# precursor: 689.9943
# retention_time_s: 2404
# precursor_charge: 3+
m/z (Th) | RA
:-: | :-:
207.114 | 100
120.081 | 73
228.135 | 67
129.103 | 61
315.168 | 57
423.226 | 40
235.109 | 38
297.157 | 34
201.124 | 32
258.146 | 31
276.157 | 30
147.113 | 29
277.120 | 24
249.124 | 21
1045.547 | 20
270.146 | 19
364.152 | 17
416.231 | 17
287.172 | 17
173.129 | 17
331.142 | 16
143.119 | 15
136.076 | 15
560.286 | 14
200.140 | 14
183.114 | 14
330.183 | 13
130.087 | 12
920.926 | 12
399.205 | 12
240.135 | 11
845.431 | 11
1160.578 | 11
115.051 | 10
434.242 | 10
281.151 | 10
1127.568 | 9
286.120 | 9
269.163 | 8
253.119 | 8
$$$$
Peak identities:
- 115.051: b2
- 120.081: F immonium
- 129.103: y1-H2O
- 130.087: y1-NH3
- 147.113: y1
- 173.129: internal LS-CO
- 183.114: internal LS-H2O
- 200.140: a3
- 201.124: internal LS
- 207.114: internal SF-CO
- 228.135: b3
- 235.109: internal SF
- 249.124: internal FE-CO
- 258.146: y2-H2O
- 276.157: y2
- 277.120: internal FE
- 287.172: a4
- 297.157: b4-H2O
- 315.168: b4
- 364.152: internal SFE
- 423.226: y3
- 560.286: y4
- 845.431: y6
- 920.926: y15²⁺
- 1045.547: y8
- 1160.578: y9
Possible peptides:
1. GGLSFETTDDSLREHFEK (0.99)
Modifications: none
Molecular formula: C89H134N24O33
Calculated mass: 2066.9545 Da
Share of listed intensity explained: 82%
From protein: Heterogeneous nuclear ribonucleoprotein A3 (HNRNPA3, P51991)
Observed mass: 2066.961 Da

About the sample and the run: Species sampled: Homo sapiens. Sample conditions: clinical group: histologically normal; time: adult; material: B cells; extract: basic reversed-phase peptide fractionation; method: basic reversed-phase fractionation, LTQ Orbitrap Velos; fraction: 29. Frag. method: HCD.